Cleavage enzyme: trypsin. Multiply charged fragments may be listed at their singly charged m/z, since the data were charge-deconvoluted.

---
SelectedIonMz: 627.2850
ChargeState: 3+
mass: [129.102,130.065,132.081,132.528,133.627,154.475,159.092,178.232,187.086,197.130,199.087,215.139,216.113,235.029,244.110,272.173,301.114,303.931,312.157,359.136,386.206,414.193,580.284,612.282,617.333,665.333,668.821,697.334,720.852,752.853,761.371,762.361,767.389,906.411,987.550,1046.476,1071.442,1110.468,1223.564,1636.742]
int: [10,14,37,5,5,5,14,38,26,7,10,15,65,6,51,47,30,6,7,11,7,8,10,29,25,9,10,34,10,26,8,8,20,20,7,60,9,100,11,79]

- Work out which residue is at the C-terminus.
  Lysine, symbol K.

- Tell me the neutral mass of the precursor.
  Using (m/z − 1.00728) × 3, the mass is 1878.833 Da.

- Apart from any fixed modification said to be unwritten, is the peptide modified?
  Yes. Modification(s): oxidation on M9 and carbamidomethylation on C10.

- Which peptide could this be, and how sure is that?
  1. GWDQGLIGM(+15.99)C(+57.02)EGEQRK: near certain

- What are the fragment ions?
  y5 617.333, y7 906.411, y9 1110.468, y10 1223.564, y10++ 612.282, y11++ 668.821, y12++ 697.334, y13++ 761.371, y14 1636.742, b2 244.110, b3 359.136, y1-H2O 129.102, y9-CH4SO 1046.476, y10-CH4SO++ 580.284, y12-CH4SO++ 665.333, y13-NH3++ 752.853, a2 216.113, DQG internal 301.114, W immonium 159.092

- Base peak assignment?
  m/z 1110.468 represents y9, namely the last 9 residues (GMCEGEQRK), charge 1+.

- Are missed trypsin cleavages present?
  The chain stayed uncut after R15, which makes 1.

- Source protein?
  peptidylprolyl isomerase (LOC118278150, A0A2H1X2I0, Spodoptera frugiperda), residues 92 to 107 (shared; other genes: 1).